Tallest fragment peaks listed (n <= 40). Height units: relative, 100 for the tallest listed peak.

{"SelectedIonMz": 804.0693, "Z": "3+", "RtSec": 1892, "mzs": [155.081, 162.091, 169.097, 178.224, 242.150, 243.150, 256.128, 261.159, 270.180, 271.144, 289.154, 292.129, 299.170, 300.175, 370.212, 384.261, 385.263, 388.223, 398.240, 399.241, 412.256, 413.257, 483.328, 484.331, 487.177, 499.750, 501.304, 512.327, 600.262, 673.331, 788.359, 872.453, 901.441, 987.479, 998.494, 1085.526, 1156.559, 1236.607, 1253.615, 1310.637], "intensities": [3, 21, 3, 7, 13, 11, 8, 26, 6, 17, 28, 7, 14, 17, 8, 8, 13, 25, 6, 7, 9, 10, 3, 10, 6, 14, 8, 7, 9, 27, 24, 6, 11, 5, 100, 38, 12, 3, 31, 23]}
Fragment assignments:
y5: 673.33
y6: 788.36
y7: 901.44
y8: 998.49
y8^2: 499.75
y9: 1085.53
y10: 1156.56
y11: 1253.62
y12: 1310.64
b2: 289.15
b3: 388.22
b4: 501.30
b7: 872.45
b8: 987.48
b2-18: 271.14
b3-18: 370.21
a1: 162.09
a2: 261.16
internal-GP: 155.08
internal-PA: 169.10
internal-IQ: 242.15
internal-PAS: 256.13
internal-QNED: 487.18
Proposed sequence: (ac)-FVVIQNEDLGPASPLDSTFYR
Certainty: fair
Alternative assignments: n/a

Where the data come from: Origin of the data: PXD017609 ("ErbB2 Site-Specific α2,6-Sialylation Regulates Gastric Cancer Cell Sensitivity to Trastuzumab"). Sample from Homo sapiens. Sample conditions: material: ErbB2 immunoprecipitate, gel band. Peptides were generated by digestion with trypsin. Acquired on Orbitrap Fusion with HCD.